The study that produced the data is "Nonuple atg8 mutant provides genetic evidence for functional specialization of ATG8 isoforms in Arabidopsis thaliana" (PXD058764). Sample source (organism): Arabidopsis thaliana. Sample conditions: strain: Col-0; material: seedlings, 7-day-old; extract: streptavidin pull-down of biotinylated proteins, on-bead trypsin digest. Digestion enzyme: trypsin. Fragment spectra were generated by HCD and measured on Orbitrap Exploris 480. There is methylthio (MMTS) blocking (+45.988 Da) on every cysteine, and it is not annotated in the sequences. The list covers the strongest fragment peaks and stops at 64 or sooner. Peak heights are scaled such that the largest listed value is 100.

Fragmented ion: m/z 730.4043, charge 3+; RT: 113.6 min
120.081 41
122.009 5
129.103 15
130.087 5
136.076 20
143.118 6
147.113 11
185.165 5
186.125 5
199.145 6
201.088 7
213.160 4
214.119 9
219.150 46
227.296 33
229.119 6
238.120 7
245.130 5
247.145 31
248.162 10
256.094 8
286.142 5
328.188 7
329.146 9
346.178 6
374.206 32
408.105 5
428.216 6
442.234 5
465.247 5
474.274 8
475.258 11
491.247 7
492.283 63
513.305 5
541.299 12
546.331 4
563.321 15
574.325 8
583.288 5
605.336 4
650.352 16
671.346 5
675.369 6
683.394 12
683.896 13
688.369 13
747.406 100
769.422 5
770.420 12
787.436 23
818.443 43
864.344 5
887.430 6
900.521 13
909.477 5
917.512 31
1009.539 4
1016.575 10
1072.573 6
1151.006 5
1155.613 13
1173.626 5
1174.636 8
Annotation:
120.081 → immonium F
129.103 → y1-18
130.087 → y1-17
147.113 → y1
185.165 → int VL-28
186.125 → int VN-28
199.145 → int VV
213.160 → int VL
214.119 → int VN
219.150 → a2
229.119 → int LD
245.130 → int PF
247.145 → b2
248.162 → y2
286.142 → int IDG
328.188 → int VLD
329.146 → int DVN
346.178 → int PFT
374.206 → y7^2+
428.216 → int DVNV
442.234 → int LDVN
474.274 → y4-18
475.258 → b4
492.283 → y4
546.331 → a5
563.321 → y5
574.325 → b5
650.352 → y6
671.346 → b6-17
688.369 → b6
747.406 → y7
769.422 → b7-18
787.436 → b7
818.443 → y8
900.521 → b8
917.512 → y9
1016.575 → y10
1072.573 → b10
1155.613 → b11-18
1173.626 → b11
Sequence: FVLDVNVIDGTVVAPSAPFTK (90%)
Chemical formula: C102H161N23O30
Intensity explained: 76%
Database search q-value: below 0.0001
Observed mass: 2188.191 Da